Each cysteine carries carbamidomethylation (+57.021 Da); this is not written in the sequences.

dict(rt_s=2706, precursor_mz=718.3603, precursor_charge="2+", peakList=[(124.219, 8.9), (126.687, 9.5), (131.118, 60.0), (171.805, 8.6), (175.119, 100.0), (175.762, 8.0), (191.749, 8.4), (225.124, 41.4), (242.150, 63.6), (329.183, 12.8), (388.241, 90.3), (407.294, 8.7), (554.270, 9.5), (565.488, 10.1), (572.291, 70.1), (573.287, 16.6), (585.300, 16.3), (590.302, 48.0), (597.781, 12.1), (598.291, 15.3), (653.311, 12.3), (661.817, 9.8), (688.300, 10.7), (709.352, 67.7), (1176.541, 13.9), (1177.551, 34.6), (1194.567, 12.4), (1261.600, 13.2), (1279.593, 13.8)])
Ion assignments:
y1 175.119
y3 388.241
y5-H2O 572.291
precursor-H2O++ 709.352
b2 242.150
y5 590.302
b2-NH3 225.124
y11-NH3 1177.551
b12 1261.600
b3 329.183
y11 1194.567
y12-NH3++ 653.311
y11++ 597.781
y6-NH3 688.300
y12++ 661.817
y10++ 554.270
Match: LQSSTTIDSN(deam)GRR, 99%
Modifications: deamidation on N10
Chemical formula: C56H98N20O24
Calculated monoisotopic mass: 1434.7063 Da
Share of listed intensity explained: 75%
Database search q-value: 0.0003
Order not fixed by the main ion series: S4-D8, S9-N10, G11-R12

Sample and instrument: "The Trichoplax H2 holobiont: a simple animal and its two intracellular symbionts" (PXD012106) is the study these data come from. The sample was taken from Trichoplax sp. H2. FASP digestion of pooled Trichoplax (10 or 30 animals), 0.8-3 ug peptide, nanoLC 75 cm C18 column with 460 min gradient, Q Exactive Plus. Experimental condition: material: whole animals. Digested with trypsin. Fragmentation | HCD.